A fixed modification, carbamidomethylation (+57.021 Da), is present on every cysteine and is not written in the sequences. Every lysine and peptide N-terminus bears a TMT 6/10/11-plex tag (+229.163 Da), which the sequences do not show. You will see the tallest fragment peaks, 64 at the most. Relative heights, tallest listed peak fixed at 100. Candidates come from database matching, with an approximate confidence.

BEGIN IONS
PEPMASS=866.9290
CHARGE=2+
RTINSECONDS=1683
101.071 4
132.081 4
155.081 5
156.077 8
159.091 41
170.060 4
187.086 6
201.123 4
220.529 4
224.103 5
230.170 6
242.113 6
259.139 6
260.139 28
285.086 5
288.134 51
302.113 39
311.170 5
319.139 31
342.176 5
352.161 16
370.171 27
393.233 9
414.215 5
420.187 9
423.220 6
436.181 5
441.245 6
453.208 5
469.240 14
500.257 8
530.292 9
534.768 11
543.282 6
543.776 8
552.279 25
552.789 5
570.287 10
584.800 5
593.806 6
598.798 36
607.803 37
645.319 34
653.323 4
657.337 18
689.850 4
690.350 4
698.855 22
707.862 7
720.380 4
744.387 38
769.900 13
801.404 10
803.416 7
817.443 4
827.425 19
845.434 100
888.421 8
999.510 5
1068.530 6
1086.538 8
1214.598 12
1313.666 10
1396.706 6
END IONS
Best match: YHDVTPGSQVTWN, secure, 99%
Modified residues: only the fixed ones
Formula: C75[13C]4H114N19[15N]O24
Error: +0.9 ppm
Explained intensity: 82%
Bond coverage: 10 of 12
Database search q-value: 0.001
Measured neutral mass: 1731.843 Da
Stretches of unproven order: P6-G7, W12-N13
Peaks accounted for:
  101.071 imm(Q)
  155.081 int(PG)
  159.091 imm(W)
  201.123 int(VT)
  224.103 int(PGS-H2O)
  230.170 whole tag
  242.113 int(PGS)
  260.139 int(TW-CO)
  288.134 int(TW)
  302.113 y2-NH3
  319.139 y2
  352.161 int(HDV)
  370.171 int(PGSQ)
  393.233 b1
  420.187 y3
  453.208 int(HDVT)
  469.240 int(PGSQV)
  500.257 b7(2+)
  530.292 b2
  534.768 b8-H2O(2+)
  543.776 b8(2+)
  570.287 int(PGSQVT)
  598.798 b9-H2O(2+)
  607.803 b9(2+)
  645.319 b3
  657.337 b10(2+)
  698.855 b11-H2O(2+)
  707.862 b11(2+)
  744.387 b4
  817.443 a5
  827.425 b5-H2O
  845.434 b5
  888.421 y8
  999.510 b7
  1068.530 b8-H2O
  1086.538 b8
  1214.598 b9
  1313.666 b10
  1396.706 b11-H2O

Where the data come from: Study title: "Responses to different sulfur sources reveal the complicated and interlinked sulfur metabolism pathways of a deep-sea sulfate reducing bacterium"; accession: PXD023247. The biological source of the sample is Oceanidesulfovibrio marinus. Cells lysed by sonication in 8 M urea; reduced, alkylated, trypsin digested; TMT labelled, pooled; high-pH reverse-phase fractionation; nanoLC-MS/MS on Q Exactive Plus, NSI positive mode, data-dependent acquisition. Recorded for this sample: run type: fraction series; strain: CS1; material: cells. The digest was prepared with trypsin. Mass spectrometer: Q Exactive Plus. Fragmentation method: HCD.